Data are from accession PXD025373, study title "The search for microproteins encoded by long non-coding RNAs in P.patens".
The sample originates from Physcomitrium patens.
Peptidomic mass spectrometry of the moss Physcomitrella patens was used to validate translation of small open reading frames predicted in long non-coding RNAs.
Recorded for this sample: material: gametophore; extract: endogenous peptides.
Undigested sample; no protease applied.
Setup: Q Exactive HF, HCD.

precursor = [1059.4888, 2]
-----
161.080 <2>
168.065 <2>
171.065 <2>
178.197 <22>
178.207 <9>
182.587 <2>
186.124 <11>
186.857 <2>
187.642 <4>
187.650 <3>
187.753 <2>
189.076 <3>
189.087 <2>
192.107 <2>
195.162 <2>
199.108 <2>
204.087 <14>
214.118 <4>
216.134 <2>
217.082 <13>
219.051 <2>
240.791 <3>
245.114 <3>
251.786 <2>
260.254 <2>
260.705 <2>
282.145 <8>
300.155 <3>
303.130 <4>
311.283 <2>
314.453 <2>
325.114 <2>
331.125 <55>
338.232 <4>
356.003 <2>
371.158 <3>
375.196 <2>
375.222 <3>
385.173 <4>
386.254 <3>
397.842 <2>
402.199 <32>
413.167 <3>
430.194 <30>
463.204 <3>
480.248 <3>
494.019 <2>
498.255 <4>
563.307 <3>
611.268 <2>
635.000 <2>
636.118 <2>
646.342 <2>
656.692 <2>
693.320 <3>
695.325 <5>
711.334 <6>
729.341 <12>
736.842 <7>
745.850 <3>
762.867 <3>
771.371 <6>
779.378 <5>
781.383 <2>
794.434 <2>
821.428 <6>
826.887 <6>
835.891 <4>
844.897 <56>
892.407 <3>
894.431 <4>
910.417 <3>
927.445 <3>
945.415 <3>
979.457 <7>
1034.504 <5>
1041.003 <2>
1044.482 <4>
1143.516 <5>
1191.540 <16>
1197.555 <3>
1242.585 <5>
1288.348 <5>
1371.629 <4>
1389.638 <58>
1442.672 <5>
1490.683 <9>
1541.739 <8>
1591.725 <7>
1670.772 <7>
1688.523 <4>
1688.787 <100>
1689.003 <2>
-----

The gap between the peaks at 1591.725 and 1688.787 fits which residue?
The spacing comes out at 97.062. That corresponds to proline (P), residue mass 97.053.

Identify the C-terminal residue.
Glutamate, written E.

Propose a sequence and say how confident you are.
SENVPTTPTPDAESETSKVE
Est. probability: 99%

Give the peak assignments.
- internal-NV-CO, 186.12
- a2, 189.09
- internal-PT, 199.11
- internal-NV, 214.12
- internal-SK, 216.13
- b2, 217.08
- internal-PTT-H2O, 282.15
- internal-PTT, 300.16
- a3, 303.13
- b3, 331.13
- y3, 375.22
- internal-TPDA, 385.17
- a4, 402.20
- b4-NH3, 413.17
- b4, 430.19
- internal-PTTPT, 498.26
- y5, 563.31
- b6-NH3, 611.27
- y13++, 695.33
- b7-H2O, 711.33
- b7, 729.34
- y14-H2O++, 736.84
- y14++, 745.85
- y7, 779.38
- y16-H2O++, 835.89
- y16++, 844.90
- y17++, 894.43
- b9-NH3, 910.42
- b9, 927.45
- y9, 979.46
- y11, 1191.54
- y13-H2O, 1371.63
- y13, 1389.64
- y14, 1490.68
- y15, 1591.73
- y16-H2O, 1670.77
- y16, 1688.79

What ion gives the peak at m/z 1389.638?
m/z 1389.638 = y13; the last 13 residues (PTPDAESETSKVE), charge 1+.

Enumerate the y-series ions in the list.
y3, y5, y7, y9, y11, y13, y14, y15, y16 and y17.

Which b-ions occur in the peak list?
b2, b3, b4, b7 and b9.

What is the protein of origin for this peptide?
Cytochrome b5 heme-binding domain-containing protein (LOC112283751, A0A7I4FCB3), residues 200 to 219.